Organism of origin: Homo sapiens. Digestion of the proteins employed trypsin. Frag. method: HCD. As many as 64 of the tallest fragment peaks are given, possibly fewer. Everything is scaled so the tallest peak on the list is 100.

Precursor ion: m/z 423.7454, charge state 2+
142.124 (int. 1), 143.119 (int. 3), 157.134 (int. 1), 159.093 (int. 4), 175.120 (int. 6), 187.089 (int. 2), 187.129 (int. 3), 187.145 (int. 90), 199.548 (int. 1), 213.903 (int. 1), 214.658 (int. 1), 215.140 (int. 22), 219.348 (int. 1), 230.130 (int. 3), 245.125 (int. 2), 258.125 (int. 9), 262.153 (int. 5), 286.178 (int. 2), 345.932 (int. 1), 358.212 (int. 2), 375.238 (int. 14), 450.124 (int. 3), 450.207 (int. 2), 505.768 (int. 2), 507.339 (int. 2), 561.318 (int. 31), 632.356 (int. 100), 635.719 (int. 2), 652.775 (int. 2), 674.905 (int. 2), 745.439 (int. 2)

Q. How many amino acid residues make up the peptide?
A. It has 7 residues.

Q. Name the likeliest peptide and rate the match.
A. TLAWISR
Confidence: high
Alternative assignments: -

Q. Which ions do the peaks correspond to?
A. 175.120 (y1), 262.153 (y2), 375.238 (y3), 561.318 (y4), 632.356 (y5), 745.439 (y6), 215.140 (b2), 286.178 (b3), 245.125 (y2-NH3), 358.212 (y3-NH3), 187.145 (a2), 230.130 (AW-CO internal), 258.125 (AW internal), 159.093 (imm W)

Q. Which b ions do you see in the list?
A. b2 and b3.

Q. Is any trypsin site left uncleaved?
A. Zero.